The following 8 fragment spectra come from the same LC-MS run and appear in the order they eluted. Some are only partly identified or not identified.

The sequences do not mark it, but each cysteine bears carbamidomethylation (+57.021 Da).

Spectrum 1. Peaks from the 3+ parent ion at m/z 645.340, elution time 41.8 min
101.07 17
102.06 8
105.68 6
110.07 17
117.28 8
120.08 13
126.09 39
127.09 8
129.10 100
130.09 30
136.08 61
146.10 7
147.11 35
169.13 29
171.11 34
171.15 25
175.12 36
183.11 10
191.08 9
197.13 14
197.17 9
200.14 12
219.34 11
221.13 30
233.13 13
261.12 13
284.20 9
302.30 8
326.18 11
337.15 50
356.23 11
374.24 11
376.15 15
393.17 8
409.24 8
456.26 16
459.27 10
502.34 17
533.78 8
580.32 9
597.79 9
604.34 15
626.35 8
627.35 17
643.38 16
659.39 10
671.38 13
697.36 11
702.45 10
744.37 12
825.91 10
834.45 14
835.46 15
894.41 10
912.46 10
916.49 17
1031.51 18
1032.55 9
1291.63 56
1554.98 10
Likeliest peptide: [Acetyl]-KIYPVPYDQEELKNR [60%]
What each peak is: Q immonium at 101.07 | E immonium at 102.06 | Y immonium at 136.08 | b1 at 171.11 | y1 at 175.12 | b2 at 284.20 | int(PYD) at 376.15 | b5-NH3 at 626.35 | b5 at 643.38 | y5 at 659.39 | y13^2 at 825.91 | y7 at 916.49 | y8 at 1031.51 | y10 at 1291.63

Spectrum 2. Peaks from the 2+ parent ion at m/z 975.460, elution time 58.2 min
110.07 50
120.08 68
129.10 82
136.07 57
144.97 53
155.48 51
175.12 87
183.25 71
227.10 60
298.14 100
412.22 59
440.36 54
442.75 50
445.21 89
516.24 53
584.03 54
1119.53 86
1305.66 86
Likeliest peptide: [Formyl]-TPAFAESVTEGDVRWEK [30%]; alternatively T[Formyl]PAFAESVTEGDVRWEK [5%]
Too few site-determining ions to place the modification firmly.
What each peak is (first sequence): F immonium at 120.08 | y1-H2O at 129.10 | b2 at 227.10 | b3 at 298.14 | b4 at 445.21 | b5 at 516.24 | y9 at 1119.53

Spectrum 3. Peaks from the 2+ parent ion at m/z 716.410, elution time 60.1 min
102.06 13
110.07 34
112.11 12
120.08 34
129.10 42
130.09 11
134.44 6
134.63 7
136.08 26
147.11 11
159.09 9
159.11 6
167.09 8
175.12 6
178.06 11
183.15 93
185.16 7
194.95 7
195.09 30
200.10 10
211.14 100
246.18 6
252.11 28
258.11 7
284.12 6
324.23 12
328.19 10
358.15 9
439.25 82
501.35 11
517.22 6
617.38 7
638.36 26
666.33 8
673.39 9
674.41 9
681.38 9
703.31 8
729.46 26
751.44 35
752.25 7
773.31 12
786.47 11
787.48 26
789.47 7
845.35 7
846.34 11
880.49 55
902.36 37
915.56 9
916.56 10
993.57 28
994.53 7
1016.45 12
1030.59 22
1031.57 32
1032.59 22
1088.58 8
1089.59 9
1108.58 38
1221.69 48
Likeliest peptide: [Delta:H(2)C(2)]-LALDIEIATYRK [85%]
Theoretical neutral mass: 1430.8133 Da
Matched intensity: 53%
Bond coverage: 7 of 11
What each peak is: E immonium at 102.06 | a1 at 112.11 | y1-H2O at 129.10 | y1-NH3 at 130.09 | Y immonium at 136.08 | y1 at 147.11 | a2 at 183.15 | b2 at 211.14 | b3 at 324.23 | b4 at 439.25 | y5 at 638.36 | b6 at 681.38 | y6 at 751.44 | y7 at 880.49 | y8 at 993.57 | y9 at 1108.58 | y10 at 1221.69

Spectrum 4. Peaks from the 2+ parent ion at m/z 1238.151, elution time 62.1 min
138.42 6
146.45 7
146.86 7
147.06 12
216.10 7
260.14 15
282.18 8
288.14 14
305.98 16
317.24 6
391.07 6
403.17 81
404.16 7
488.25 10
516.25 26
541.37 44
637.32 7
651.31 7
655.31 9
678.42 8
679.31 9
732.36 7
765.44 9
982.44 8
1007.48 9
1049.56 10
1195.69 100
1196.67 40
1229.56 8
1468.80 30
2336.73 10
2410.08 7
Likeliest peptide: [Carbamyl]-MLDLYSQISSVPIGYSHPALLK [35%]
What each peak is: a1 at 147.06 | a2 at 260.14 | int(PAL) at 282.18 | b2 at 288.14 | b3 at 403.17 | a4 at 488.25 | b4 at 516.25 | y5 at 541.37 | a5 at 651.31 | y6 at 678.42 | b5 at 679.31 | b8 at 1007.48 | y11 at 1195.69 | y14 at 1468.80

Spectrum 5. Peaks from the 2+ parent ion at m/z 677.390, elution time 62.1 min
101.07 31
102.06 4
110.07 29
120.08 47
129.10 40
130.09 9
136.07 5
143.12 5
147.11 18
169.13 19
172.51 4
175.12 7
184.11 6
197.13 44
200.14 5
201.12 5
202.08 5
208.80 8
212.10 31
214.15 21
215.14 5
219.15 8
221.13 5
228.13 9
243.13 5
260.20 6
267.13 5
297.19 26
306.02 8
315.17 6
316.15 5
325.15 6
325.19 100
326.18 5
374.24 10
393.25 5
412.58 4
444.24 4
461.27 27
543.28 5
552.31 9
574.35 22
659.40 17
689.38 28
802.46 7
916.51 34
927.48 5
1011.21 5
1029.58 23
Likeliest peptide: [Delta:H(2)C(2)]-LGQLNIDISNIK [90%]
Theoretical neutral mass: 1352.7664 Da
Matched intensity: 66%
Bond coverage: 10 of 11
What each peak is: Q immonium at 101.07 | y1-H2O at 129.10 | y1-NH3 at 130.09 | y1 at 147.11 | a2 at 169.13 | b2 at 197.13 | int(LN-CO) at 200.14 | int(IS) at 201.12 | int(SN) at 202.08 | int(LN) at 228.13 | y2 at 260.20 | a3 at 297.19 | int(ISN) at 315.17 | int(DIS) at 316.15 | b3 at 325.19 | y3 at 374.24 | y4-NH3 at 444.24 | y4 at 461.27 | b5 at 552.31 | y5 at 574.35 | y6 at 689.38 | y7 at 802.46 | y8 at 916.51 | y9 at 1029.58

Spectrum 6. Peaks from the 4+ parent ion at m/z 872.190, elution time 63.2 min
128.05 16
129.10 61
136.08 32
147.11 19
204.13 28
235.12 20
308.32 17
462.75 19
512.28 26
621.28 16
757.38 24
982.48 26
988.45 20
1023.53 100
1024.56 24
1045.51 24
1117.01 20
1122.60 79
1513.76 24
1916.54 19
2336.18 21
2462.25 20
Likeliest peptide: VPDRLEELAVICANYDIPHIVNNAYGVQSSK selected as M+1 [50%]; alternatively VPDRLEELAVICAN[Deamidated]YDIPHIVNNAYGVQSSK [10%]
A deamidated peptide is hard to tell from a heavier isotope of the unmodified one.
What each peak is (first sequence): y1-H2O at 129.10 | Y immonium at 136.08 | y1 at 147.11 | int(PH) at 235.12 | b9^2 at 512.28 | y14^2 at 757.38 | b9 at 1023.53 | y19^2 at 1045.51 | y20-NH3^2 at 1117.01 | b10 at 1122.60 | y14 at 1513.76 | y22 at 2462.25

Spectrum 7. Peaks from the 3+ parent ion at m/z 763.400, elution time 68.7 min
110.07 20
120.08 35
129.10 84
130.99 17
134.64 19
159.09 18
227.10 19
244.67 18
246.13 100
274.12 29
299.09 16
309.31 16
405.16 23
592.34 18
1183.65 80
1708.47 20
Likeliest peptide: CLMAWESIIPLLQEKQEAK selected as M+1 [60%]
What each peak is: y1-H2O at 129.10 | W immonium at 159.09 | a2 at 246.13 | b2 at 274.12 | b3 at 405.16 | y10^2 at 592.34 | y10 at 1183.65

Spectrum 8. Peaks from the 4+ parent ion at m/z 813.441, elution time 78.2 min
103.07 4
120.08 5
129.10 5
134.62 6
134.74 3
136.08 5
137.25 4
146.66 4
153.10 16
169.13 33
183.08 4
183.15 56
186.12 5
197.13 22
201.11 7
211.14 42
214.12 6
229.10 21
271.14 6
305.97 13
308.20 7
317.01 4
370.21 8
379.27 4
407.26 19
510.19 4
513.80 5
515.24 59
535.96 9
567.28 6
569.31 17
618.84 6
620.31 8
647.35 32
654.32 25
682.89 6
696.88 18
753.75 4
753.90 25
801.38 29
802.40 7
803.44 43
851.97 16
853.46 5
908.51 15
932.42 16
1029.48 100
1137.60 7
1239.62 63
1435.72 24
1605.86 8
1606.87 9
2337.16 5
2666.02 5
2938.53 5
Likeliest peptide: no peptide assigned

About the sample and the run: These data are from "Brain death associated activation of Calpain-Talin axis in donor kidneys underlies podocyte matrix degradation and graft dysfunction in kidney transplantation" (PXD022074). In terms of species, the sample is from Homo sapiens. The sample: run type: fraction series; material: kidney cortex biopsy, pooled; fraction: gel slice 13. Digestion protease: trypsin. Measurements were performed with Q Exactive HF as the instrument.